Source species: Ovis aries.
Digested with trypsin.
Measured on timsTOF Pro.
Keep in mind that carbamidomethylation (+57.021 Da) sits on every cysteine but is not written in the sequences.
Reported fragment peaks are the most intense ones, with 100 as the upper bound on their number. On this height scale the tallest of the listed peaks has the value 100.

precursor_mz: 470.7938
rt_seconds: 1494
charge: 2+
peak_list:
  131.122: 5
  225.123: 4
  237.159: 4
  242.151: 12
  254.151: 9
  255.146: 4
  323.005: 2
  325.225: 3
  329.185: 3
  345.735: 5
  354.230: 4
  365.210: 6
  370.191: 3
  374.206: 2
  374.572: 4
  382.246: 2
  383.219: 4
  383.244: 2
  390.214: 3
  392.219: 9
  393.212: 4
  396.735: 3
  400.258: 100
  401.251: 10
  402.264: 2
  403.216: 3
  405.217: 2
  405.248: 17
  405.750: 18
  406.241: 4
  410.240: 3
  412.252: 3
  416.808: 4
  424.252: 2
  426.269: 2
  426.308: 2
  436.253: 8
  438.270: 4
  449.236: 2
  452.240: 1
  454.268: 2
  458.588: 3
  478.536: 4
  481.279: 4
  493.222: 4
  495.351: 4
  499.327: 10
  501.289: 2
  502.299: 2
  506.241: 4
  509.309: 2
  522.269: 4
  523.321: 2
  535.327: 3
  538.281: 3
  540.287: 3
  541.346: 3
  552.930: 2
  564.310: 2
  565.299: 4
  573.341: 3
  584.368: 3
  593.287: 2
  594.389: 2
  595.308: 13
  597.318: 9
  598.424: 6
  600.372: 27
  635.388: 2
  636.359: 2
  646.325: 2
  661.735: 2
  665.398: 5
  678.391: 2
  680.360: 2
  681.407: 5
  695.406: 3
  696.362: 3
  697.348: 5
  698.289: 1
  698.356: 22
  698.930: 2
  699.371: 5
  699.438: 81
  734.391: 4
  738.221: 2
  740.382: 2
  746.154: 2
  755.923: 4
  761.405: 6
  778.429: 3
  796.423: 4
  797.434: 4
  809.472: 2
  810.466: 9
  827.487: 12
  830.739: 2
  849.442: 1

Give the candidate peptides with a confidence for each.
IQVTVPGVK
Estimated confidence: 99%

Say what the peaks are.
400.258 -> y4; 499.327 -> y5; 600.372 -> y6; 699.438 -> y7; 827.487 -> y8; 242.151 -> b2; 695.406 -> b7; 382.246 -> y4-H2O; 810.466 -> y8-NH3; 405.248 -> y8-H2O^2+; 225.123 -> b2-NH3; 424.252 -> b4-H2O; 523.321 -> b5-H2O; 678.391 -> b7-NH3; 254.151 -> int(VPG); 329.185 -> int(QVT); 405.750 -> y8-H2O^2+ isotope

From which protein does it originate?
PDZ domain-containing protein (JEQ12_011133, A0A835ZU67), residues 290 to 298; the same sequence is also encoded elsewhere (other genes: 1).

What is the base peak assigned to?
The peak at m/z 400.258 is assigned to y4, which represents the last 4 residues (PGVK), charge 1+.